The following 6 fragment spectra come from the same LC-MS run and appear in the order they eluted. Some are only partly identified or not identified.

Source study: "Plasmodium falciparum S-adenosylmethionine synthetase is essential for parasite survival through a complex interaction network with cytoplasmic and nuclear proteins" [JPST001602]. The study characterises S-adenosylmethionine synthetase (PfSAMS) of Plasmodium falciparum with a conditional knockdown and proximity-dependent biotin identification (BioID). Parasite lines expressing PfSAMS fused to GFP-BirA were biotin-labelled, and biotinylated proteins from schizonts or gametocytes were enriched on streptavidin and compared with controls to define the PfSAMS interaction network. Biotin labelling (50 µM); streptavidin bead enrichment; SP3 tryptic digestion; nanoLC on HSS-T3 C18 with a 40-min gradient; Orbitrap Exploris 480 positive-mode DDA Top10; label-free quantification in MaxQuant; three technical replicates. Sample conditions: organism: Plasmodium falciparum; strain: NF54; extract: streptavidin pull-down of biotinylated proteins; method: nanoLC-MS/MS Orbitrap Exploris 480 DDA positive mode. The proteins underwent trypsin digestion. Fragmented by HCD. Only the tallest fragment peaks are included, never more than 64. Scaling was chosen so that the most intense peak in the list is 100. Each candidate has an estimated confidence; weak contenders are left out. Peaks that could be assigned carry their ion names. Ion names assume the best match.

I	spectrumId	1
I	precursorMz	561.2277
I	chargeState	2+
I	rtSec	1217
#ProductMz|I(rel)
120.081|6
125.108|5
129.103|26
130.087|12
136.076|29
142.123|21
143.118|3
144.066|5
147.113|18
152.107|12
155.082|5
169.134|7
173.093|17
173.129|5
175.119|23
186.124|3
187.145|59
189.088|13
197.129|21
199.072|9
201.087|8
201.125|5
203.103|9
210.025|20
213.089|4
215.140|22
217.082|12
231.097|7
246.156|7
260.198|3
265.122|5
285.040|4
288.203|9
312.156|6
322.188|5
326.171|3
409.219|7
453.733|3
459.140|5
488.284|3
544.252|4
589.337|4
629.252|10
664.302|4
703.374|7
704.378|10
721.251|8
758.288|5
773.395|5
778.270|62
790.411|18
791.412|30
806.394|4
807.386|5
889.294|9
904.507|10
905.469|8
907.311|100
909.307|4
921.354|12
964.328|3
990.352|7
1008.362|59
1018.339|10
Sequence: no peptide assigned
Observed mass: 1120.441 Da

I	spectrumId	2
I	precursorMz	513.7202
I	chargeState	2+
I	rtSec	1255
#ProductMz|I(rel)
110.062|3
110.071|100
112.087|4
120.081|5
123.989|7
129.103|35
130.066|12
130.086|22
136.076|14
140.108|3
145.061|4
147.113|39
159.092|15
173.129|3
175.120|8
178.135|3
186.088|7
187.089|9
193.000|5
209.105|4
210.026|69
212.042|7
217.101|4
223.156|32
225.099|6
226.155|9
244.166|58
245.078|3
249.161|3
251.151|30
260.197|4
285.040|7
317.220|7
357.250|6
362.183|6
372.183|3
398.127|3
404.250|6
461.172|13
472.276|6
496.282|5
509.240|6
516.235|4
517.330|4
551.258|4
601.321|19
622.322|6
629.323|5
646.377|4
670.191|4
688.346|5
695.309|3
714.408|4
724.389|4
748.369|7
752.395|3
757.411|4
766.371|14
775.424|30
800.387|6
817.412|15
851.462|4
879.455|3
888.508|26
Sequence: unassigned
Observed mass: 1025.426 Da
Seems to contain ions of: HLEELSGIK, 2+, precursor 513.29. Ions: y1 at 147.113, b2 at 251.151, y2 at 260.197, y3 at 317.220, y4 at 404.250, b5 at 622.322, y6 at 646.377, b7 at 766.371, y7 at 775.424, b8 at 879.455, y8 at 888.508

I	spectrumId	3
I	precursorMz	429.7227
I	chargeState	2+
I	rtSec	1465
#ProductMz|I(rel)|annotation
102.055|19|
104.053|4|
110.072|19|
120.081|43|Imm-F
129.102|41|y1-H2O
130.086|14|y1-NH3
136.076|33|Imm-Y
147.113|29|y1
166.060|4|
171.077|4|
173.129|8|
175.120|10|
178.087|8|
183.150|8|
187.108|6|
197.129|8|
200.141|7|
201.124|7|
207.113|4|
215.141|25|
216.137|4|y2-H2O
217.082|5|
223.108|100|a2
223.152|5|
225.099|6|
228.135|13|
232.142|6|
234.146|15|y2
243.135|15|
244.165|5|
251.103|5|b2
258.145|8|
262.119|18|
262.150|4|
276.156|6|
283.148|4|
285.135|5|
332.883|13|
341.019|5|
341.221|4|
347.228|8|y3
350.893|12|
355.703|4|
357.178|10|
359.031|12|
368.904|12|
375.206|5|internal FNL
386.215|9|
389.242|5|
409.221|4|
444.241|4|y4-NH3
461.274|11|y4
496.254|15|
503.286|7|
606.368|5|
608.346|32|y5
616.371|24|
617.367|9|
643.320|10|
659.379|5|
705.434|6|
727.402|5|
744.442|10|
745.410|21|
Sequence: SYFNLSK
Reliability: 0.85
Other candidates: none in contention
Molecular formula: C40H59N9O12 | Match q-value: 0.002 | Observed mass: 857.431 Da

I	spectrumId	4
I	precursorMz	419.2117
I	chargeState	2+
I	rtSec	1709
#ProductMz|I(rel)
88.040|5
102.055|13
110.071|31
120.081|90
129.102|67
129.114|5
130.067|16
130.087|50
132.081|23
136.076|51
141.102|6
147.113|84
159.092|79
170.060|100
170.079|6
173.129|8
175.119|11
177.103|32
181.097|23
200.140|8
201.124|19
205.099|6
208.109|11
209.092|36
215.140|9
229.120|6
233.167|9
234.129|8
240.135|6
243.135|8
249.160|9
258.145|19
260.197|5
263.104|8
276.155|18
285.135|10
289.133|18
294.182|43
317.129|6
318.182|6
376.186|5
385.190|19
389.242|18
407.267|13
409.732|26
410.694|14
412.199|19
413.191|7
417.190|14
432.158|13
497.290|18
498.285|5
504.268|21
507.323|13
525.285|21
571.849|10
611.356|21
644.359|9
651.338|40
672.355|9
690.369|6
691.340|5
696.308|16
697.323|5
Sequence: no confident match
Observed mass: 836.409 Da

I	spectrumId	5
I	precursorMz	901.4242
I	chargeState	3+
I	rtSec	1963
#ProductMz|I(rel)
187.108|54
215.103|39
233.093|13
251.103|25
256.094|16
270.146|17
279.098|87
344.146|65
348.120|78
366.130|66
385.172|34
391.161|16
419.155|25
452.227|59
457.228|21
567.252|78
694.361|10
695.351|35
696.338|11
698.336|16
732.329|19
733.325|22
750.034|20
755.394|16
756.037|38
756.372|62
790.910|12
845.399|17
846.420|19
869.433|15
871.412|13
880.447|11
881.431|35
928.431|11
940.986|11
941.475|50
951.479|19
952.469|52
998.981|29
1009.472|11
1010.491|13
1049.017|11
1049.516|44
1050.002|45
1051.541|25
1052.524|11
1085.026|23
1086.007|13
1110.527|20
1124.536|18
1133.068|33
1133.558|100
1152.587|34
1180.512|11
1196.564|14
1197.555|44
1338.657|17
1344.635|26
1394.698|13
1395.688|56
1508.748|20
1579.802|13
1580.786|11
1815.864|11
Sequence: unassigned
Observed mass: 2701.251 Da

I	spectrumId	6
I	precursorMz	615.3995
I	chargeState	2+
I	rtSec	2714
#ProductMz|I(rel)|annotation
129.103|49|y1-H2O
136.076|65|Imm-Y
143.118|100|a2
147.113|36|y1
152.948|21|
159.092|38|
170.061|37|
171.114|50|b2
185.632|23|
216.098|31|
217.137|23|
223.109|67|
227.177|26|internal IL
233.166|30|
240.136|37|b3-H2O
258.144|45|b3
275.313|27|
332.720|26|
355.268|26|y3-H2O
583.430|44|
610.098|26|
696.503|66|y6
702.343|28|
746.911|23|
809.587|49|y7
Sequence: GLSYILPILLK
Reliability: 0.95
Other candidates: none in contention
Molecular formula: C61H104N12O14 | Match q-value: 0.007 | Observed mass: 1228.784 Da